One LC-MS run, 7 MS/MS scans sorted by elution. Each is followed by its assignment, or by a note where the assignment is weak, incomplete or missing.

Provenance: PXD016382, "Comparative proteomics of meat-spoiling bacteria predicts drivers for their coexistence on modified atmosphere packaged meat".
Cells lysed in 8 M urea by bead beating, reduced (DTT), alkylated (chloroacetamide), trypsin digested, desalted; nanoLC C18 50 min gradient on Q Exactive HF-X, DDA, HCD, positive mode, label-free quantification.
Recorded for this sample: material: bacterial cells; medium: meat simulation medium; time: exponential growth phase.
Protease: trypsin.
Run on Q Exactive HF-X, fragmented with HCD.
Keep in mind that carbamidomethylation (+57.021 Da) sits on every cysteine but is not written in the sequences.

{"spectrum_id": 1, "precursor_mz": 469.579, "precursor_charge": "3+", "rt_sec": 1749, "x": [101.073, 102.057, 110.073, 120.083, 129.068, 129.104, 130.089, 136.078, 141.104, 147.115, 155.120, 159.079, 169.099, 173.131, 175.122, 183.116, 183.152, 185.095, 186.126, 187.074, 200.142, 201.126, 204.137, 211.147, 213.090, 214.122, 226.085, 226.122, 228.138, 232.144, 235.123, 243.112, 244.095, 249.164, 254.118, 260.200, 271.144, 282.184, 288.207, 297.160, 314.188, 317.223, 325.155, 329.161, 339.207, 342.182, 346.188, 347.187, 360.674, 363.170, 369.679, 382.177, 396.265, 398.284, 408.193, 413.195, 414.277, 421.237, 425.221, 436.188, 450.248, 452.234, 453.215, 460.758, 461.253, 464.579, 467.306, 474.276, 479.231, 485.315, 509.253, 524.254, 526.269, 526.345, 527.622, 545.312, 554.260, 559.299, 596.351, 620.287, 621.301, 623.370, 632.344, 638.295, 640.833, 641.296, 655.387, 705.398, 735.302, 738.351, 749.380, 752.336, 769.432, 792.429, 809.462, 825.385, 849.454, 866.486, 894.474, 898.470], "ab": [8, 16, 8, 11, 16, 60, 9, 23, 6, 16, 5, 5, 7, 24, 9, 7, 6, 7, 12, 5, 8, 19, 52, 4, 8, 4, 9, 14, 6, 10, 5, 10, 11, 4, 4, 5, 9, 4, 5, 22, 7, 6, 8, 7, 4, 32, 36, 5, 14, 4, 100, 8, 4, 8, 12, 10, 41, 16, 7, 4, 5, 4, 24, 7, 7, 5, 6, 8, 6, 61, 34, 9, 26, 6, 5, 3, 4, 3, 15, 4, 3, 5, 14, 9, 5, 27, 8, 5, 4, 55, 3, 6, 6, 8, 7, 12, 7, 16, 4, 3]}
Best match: KLGVAGENEYNGR
Confidence: probable, 90%
Molecular formula: C59H95N19O21 | Monoisotopic mass: 1405.6950 Da | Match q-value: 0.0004
Labelled peaks: 102.057 Imm-E | 136.078 Imm-Y | 141.104 b3-H2O(2+) | 175.122 y1 | 232.144 y2 | 282.184 b3-NH3 | 329.161 y3-NH3 | 346.188 y3 | 398.284 b4 | 509.253 y4 | 526.345 b6 | 620.287 y5-H2O | 638.295 y5 | 655.387 b7 | 752.336 y6 | 769.432 b8 | 898.470 b9

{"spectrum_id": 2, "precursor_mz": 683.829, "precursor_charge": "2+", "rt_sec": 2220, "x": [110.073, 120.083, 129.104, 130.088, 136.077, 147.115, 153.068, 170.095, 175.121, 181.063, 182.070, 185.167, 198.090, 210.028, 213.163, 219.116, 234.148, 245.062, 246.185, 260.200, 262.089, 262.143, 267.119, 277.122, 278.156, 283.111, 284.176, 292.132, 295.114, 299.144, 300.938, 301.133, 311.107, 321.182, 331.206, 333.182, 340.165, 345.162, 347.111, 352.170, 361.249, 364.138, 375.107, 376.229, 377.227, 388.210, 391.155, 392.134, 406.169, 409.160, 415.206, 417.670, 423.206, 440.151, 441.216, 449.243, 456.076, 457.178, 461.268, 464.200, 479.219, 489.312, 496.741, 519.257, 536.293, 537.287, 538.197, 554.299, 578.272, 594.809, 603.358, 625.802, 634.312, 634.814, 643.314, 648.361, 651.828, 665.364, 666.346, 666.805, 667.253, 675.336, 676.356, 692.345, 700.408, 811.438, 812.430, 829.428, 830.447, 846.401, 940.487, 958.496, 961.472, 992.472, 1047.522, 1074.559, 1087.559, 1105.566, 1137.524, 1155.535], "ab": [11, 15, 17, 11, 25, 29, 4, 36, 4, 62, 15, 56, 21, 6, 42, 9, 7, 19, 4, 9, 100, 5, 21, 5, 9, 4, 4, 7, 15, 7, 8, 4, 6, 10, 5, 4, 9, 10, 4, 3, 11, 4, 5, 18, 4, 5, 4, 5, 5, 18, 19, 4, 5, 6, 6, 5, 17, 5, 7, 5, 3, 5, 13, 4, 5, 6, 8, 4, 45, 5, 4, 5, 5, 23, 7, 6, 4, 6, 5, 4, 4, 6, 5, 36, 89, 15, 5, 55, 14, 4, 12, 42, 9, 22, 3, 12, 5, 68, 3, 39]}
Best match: NM[Oxidation]FEEPNQTIK
Confidence: possible, 50%
Alternative assignments: NM[Oxidation]FEEPNQTLK (possible, 50%)
Labelled peaks, assuming the first: 120.083 Imm-F | 129.104 y1-H2O | 130.088 y1-NH3 | 147.115 y1 | 198.090 b2-CH4SO | 245.062 b2-NH3 | 260.200 y2 | 262.089 b2 | 340.165 PNQ internal | 345.162 b3-CH4SO | 361.249 y3 | 392.134 b3-NH3 | 406.169 FEE internal | 409.160 b3 | 441.216 PNQT internal | 489.312 y4 | 554.299 PNQTI internal | 603.358 y5 | 651.828 precursor-CH4SO(2+) | 667.253 b5 | 700.408 y6 | 811.438 y7-H2O | 812.430 y7-NH3 | 940.487 y8-H2O | 958.496 y8 | 1087.559 y9-H2O | 1105.566 y9

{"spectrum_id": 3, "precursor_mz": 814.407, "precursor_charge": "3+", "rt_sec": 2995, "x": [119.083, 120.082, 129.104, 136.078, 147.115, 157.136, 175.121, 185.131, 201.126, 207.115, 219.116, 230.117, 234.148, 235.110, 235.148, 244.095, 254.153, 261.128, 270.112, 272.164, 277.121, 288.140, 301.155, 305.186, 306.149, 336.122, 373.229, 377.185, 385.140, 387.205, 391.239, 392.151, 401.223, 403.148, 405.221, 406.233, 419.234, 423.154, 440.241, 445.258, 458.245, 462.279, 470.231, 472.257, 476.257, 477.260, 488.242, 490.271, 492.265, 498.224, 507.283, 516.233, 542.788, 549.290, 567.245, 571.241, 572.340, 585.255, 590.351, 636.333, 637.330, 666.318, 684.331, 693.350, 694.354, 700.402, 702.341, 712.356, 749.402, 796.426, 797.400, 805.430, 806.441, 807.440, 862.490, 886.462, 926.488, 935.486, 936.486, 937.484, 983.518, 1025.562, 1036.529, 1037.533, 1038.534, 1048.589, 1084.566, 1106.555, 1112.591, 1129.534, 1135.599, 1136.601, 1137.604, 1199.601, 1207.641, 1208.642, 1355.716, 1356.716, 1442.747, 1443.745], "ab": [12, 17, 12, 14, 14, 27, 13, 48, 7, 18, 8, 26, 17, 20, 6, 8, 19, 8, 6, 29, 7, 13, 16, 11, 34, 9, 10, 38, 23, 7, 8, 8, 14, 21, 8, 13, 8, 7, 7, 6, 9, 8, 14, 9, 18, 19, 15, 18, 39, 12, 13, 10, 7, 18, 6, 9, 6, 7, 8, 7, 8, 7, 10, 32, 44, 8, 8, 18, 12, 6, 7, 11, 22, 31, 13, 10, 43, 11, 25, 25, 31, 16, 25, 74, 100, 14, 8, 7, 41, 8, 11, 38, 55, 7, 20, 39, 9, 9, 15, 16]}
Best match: TQAVQFHADMIDTPGEFIQHR
Confidence: probable, 90%
Molecular formula: C107H161N31O33S | Monoisotopic mass: 2440.1594 Da | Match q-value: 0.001
Labelled peaks: 120.082 Imm-F | 175.121 y1 | 230.117 b2 | 301.155 b3 | 440.241 y3 | 492.265 y8(2+) | 542.788 y9(2+) | 700.402 y5 | 886.462 y7 | 983.518 y8 | 1084.566 y9 | 1106.555 y19(2+) | 1129.534 b10 | 1199.601 y10 | 1443.745 y12
Probable second peptide in the scan: IASFAVTELGETTASK/2 at m/z 812.94, with 147.115 y1 | 185.131 b2 | 234.148 y2 | 272.164 b3 | 305.186 y3 | 406.233 y4 | 419.234 b4 | 490.271 b5 | 507.283 y5 | 693.350 y7 | 806.441 y8 | 935.486 y9 | 1036.529 y10 | 1135.599 y11

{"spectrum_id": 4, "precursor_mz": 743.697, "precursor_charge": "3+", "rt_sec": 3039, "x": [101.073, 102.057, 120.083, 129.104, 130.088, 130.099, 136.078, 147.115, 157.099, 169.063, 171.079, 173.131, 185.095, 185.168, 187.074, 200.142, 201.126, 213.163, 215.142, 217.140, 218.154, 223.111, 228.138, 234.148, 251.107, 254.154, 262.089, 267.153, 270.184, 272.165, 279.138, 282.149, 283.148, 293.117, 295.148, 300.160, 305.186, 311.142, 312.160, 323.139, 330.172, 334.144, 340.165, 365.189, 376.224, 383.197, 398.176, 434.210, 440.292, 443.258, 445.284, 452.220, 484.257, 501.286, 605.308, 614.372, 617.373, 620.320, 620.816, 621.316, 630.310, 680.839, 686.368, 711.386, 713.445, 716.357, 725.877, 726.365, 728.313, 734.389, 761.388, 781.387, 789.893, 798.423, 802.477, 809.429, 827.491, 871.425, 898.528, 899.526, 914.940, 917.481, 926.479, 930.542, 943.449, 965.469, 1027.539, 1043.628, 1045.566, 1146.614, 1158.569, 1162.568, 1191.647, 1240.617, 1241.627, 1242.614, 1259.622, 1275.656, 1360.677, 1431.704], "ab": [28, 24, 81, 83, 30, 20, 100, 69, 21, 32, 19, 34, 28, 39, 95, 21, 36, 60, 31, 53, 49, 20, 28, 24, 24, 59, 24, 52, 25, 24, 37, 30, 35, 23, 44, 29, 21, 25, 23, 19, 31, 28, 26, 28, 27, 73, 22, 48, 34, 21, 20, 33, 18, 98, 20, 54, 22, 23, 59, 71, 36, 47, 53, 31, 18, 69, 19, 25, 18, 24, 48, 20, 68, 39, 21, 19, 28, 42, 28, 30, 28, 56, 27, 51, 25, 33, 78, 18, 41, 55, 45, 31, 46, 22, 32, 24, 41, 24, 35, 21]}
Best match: EGITSYFATTMTQSHENIAK
Confidence: confident, 99%
Molecular formula: C96H149N25O34S | Monoisotopic mass: 2228.0419 Da | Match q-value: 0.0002
Labelled peaks: 101.073 Imm-Q | 102.057 a1 | 120.083 Imm-F | 129.104 y1-H2O | 130.088 y1-NH3 | 136.078 Imm-Y | 147.115 y1 | 169.063 b2-H2O | 187.074 b2 | 200.142 y2-H2O | 201.126 y2-NH3 | 218.154 y2 | 272.165 a3 | 282.149 b3-H2O | 300.160 b3 | 383.197 b4-H2O | 398.176 SYF internal | 445.284 y4 | 621.316 y11-H2O(2+) | 630.310 y11(2+) | 680.839 y12(2+) | 711.386 y6 | 716.357 y13(2+) | 781.387 y7-NH3 | 789.893 y14(2+) | 798.423 y7 | 871.425 y15(2+) | 914.940 y16(2+) | 926.479 y8 | 965.469 y17(2+) | 1027.539 y9 | 1158.569 y10 | 1241.627 y11-H2O | 1259.622 y11 | 1360.677 y12 | 1431.704 y13
Probable second peptide in the scan: IVINMGVGDAVSNAK/2 at m/z 744.41, with 213.163 b2 | 440.292 b4 | 761.388 y8 | 917.481 y10 | 1162.568 y12 | 1275.656 y13

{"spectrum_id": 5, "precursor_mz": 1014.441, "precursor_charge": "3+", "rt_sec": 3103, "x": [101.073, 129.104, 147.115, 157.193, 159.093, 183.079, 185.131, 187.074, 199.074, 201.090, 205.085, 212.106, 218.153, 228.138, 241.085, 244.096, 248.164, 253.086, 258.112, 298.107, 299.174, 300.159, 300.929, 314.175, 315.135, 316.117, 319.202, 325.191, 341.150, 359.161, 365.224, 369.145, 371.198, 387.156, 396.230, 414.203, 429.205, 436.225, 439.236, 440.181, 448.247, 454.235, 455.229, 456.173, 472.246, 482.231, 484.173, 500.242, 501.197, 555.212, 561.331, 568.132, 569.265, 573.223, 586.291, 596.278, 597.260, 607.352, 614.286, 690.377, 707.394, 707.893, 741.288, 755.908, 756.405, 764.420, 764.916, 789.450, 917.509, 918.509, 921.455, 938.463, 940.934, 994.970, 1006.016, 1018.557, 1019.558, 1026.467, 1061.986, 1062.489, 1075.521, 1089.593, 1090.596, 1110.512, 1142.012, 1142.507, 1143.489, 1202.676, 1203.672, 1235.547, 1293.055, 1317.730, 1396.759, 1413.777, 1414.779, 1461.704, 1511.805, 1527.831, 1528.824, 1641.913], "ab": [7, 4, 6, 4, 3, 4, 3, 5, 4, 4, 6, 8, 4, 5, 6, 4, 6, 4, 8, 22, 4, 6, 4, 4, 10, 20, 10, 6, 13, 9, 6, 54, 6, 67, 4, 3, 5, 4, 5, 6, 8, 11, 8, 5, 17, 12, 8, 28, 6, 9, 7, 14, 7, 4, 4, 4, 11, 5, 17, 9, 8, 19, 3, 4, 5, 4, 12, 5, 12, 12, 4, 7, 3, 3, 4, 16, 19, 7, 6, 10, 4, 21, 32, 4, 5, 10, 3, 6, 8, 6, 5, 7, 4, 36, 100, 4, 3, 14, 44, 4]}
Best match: EEQADWCAGNGVEMEM[Oxidation]LHDTDLEFAK
Confidence: possible, 50%
Alternative assignments: EEQADWCAGNGVEM[Oxidation]EMLHDTDLEFAK (unlikely, 35%)
Labelled peaks, assuming the first: 101.073 Imm-Q | 129.104 y1-H2O | 147.115 y1 | 159.093 Imm-W | 218.153 y2 | 241.085 b2-H2O | 315.135 QAD internal | 359.161 a3 | 365.224 y3 | 369.145 b3-H2O | 387.156 b3 | 440.181 b4-H2O | 555.212 b5-H2O | 573.223 b5 | 586.291 y10-NH3(2+) | 607.352 y5 | 741.288 b6-H2O | 938.463 y8 | 940.934 y16(2+) | 1026.467 y18(2+) | 1061.986 y19(2+) | 1062.489 y19(2+) iso1 | 1075.521 y9 | 1142.012 y20(2+) | 1142.507 y20(2+) iso1
Probable second peptide in the scan: EADAINPNLATGAVELEATK/2 at m/z 1014.03, with 201.090 b2 | 248.164 y2 | 316.117 b3 | 319.202 y3 | 448.247 y4 | 500.242 b5 | 561.331 y5 | 614.286 b6 | 690.377 y6 | 789.450 y7 | 917.509 y9 | 1018.557 y10 | 1089.593 y11 | 1202.676 y12 | 1413.777 y14 | 1527.831 y15

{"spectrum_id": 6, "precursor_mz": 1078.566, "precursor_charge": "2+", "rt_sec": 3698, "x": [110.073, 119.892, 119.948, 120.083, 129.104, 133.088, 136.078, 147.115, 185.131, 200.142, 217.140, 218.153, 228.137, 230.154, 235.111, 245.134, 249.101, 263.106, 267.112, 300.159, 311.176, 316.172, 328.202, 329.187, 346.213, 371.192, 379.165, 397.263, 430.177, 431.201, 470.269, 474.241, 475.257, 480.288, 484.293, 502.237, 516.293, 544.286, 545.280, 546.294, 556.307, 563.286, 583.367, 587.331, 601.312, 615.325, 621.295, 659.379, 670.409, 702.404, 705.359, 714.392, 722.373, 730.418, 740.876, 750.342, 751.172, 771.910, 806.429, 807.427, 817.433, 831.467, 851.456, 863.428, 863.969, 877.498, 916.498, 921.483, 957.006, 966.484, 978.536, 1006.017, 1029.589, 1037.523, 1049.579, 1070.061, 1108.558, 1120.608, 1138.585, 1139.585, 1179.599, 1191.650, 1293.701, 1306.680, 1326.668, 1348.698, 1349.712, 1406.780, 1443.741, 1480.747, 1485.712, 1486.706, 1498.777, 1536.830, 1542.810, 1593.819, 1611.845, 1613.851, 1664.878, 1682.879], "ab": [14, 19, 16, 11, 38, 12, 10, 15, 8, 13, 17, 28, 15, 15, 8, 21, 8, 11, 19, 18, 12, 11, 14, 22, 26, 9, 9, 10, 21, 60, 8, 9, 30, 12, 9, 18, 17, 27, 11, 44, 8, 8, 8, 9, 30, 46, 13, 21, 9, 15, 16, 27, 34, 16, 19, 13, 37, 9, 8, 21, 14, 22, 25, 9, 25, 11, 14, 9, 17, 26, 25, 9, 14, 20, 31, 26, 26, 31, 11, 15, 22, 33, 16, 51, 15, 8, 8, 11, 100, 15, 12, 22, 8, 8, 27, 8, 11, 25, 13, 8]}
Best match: DFTKEELTYLVDFSAHLK
Confidence: probable, 90%
Molecular formula: C100H150N22O31 | Monoisotopic mass: 2155.0837 Da | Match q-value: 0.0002
Labelled peaks: 110.073 Imm-H | 120.083 Imm-F | 129.104 y1-H2O | 136.078 Imm-Y | 147.115 y1 | 235.111 a2 | 263.106 b2 | 397.263 y3 | 474.241 b4-H2O | 621.295 b5 | 702.404 y6 | 750.342 b6 | 817.433 y7 | 863.428 b7 | 916.498 y8 | 1029.589 y9 | 1070.061 precursor-NH3(2+) | 1293.701 y11 | 1406.780 y12 | 1664.878 y14
Probable second peptide in the scan: MLADIAVHDAAAFTALAEQAK/2 at m/z 1079.07, with 218.153 y2 | 245.134 b2 | 316.172 b3 | 346.213 y3 | 431.201 b4 | 475.257 y4 | 544.286 b5 | 546.294 y5 | 615.325 b6 | 659.379 y6 | 714.392 b7 | 730.418 y7 | 831.467 y8 | 851.456 b8 | 966.484 b9 | 978.536 y9 | 1037.523 b10 | 1049.579 y10 | 1108.558 b11 | 1179.599 b12 | 1191.650 y12 | 1306.680 y13 | 1326.668 b13 | 1443.741 y14 | 1542.810 y15 | 1611.845 b16 | 1613.851 y16 | 1682.879 b17

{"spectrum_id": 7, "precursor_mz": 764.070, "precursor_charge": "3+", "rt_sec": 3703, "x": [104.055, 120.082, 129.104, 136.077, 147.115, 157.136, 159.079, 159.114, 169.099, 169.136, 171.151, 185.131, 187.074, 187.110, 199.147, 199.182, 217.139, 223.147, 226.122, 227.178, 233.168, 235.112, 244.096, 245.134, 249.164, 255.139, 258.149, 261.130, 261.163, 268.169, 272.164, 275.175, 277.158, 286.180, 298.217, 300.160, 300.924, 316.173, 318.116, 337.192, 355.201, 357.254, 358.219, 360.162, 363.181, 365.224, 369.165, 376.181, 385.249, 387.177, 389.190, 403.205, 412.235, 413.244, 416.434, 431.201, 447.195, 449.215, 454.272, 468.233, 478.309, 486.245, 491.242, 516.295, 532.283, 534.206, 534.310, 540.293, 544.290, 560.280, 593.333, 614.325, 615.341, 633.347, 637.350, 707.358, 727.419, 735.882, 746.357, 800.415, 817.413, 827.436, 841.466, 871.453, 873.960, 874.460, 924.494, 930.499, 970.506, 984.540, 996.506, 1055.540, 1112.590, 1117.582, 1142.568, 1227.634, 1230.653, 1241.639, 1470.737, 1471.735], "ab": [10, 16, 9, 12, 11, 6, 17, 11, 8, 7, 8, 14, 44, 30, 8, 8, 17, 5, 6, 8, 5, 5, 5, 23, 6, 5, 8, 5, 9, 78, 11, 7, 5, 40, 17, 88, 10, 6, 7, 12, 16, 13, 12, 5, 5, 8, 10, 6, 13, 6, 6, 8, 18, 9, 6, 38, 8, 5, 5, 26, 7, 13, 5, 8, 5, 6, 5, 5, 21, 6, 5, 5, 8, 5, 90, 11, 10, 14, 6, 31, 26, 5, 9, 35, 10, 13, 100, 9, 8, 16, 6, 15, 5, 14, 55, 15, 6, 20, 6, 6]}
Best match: DALMLLYGSVDQLAYPQHQK
Confidence: confident, 99%
Molecular formula: C103H160N26O31S | Monoisotopic mass: 2289.1464 Da | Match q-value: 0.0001
Labelled peaks: 104.055 Imm-M | 129.104 y1-H2O | 136.077 Imm-Y | 147.115 y1 | 159.079 a2 | 187.074 b2 | 258.149 y2-NH3 | 272.164 a3 | 275.175 y2 | 300.160 b3 | 316.173 ALM internal | 358.219 LML internal | 363.181 PQH internal | 389.190 YPQ internal | 403.205 a4 | 412.235 y3 | 431.201 b4 | 491.242 PQHQ internal | 516.295 a5 | 540.293 y4 | 544.290 b5 | 637.350 y5 | 735.882 y13(2+) | 800.415 y6 | 817.413 y14(2+) | 871.453 y7 | 873.960 y15(2+) | 874.460 y15(2+) iso1 | 930.499 y16(2+) | 984.540 y8 | 1112.590 y9 | 1227.634 y10